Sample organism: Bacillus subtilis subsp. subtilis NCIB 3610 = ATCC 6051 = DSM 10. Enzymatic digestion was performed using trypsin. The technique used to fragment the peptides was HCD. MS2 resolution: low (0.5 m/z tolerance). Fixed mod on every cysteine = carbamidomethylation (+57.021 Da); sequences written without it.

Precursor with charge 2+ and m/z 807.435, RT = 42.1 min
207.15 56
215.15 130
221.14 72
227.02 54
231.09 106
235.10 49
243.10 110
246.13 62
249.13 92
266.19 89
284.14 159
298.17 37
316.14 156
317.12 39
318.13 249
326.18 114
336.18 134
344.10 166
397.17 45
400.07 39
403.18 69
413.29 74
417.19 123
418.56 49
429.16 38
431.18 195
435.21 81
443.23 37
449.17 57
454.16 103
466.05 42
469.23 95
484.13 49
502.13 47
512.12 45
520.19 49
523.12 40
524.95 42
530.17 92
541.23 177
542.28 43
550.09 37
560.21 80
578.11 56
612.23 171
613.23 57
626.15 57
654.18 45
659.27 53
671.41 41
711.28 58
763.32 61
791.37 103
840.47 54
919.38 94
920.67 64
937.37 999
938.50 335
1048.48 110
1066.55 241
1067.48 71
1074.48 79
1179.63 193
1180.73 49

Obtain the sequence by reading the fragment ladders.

For precursor m/z 807.435 and charge 2+: neutral mass 1612.855 Da.

From a start of water plus a proton (19.018), the y ions read from the C-terminal end:
y2 284.14: +265.12 = tentatively H + K/Q, order unknown
y3 397.17: +113.03 = L/I
y4 454.16: +56.99 = G
y5 541.23: +87.07 = S
y6 612.23: +71.00 = A
y7 711.28: +99.05 = V
y8 840.47: +129.19 = E
y9 937.37: +96.90 = P
y10 1066.55: +129.18 = E
y11 1179.63: +113.08 = L/I
MH+ - last y ion: 434.23 = a gap, left open

Reading, N- to C-terminus: [gap 434.23]LEPEVASGL[gap 265.12] (unresolved stretches are given as masses). Mass does not tell L from I, so L stands for either.

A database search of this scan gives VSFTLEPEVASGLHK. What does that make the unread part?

VSFT weighs 434.217, for the gap of 434.23.
HK weighs 265.154, for the gap of 265.12.
Total: 1612.846 Da calculated, 1612.855 Da from the precursor.

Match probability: 99%
Fragment annotation: 937.37 (y9), 938.50 (y9 M+1), 1066.55 (y10), 1179.63 (y11), 541.23 (y5), 612.23 (y6), 284.14 (y2), 316.14 (b3-H2O), 417.19 (b4-H2O), 1048.48 (y10-H2O), 454.16 (y4), 469.23 (y9^2+), 919.38 (y9-H2O), 530.17 (b5-H2O), 266.19 (y2-H2O), 435.21 (b4), 1067.48 (y10 M+1), 711.28 (y7), 613.23 (y6 M+1), 840.47 (y8), 659.27 (b6-H2O), 520.19 (a5), 1180.73 (y11 M+1), 397.17 (y3), 542.28 (y5 M+1)